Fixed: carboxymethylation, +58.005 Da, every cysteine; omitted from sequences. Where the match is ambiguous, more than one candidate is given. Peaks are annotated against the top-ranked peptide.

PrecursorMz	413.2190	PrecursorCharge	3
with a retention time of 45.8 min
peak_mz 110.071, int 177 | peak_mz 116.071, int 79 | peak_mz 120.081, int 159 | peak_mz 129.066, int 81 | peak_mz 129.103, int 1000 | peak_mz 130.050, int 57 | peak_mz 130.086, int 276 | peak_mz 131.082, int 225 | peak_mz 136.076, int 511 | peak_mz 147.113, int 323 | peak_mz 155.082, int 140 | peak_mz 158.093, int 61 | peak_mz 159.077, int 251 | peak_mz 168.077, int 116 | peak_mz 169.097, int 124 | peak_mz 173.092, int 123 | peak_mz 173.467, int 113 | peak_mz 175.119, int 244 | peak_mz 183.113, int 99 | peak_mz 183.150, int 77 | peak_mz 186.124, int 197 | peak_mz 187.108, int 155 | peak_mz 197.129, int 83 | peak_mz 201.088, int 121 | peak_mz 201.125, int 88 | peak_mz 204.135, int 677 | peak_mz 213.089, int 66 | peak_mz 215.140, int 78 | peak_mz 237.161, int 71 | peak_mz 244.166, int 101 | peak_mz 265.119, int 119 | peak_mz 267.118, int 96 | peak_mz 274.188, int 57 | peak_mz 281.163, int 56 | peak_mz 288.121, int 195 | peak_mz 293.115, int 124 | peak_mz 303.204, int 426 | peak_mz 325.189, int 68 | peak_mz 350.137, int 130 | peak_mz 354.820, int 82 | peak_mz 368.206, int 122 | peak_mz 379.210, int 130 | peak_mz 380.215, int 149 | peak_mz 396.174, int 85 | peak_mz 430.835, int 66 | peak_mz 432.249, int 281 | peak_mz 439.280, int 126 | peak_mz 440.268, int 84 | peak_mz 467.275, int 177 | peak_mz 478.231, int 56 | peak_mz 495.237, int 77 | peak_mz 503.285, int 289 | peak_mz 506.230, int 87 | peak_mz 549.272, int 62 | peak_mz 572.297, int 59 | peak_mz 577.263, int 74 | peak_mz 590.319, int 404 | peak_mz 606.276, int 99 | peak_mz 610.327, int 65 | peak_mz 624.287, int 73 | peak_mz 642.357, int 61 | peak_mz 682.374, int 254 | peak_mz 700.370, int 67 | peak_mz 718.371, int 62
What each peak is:
mz,ion
147.113,y1+ +K
204.135,y2+ +G
303.204,y3+ +V
432.249,y4+ +E
503.285,y5+ +A
590.319,y6+ +S
718.371,y8+ +GA
129.103,y1-H2O+
130.086,y1-NH3+
186.124,y2-H2O+
187.108,y2-NH3+
700.370,y8-H2O+
288.121,internal-SAE
350.137,internal-YEG
478.231,internal-KYEG
136.076,imm(Y)
Assignment: VKYEGASAEVGK
Confidence: 0.99
PTMs: none; Error: +0.1 ppm; Matched intensity: 49%; Cleavages seen: 7 of 11; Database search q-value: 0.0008; From protein: Uveal autoantigen with coiled-coil domains and ankyrin repeats (UACA, Q9BZF9); Order not shown by the fragments: V1-E4, G5-A6

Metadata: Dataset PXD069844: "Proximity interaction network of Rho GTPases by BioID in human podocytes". Taxon: Homo sapiens. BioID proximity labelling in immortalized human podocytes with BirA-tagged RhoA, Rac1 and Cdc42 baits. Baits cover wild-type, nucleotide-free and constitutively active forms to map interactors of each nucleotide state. The sample: material: immortalized podocytes, streptavidin pulldown; treatment: BioID bait Rac1; genotype: wild type. Enzymatic digestion was performed using trypsin. The spectra were recorded on Orbitrap Fusion.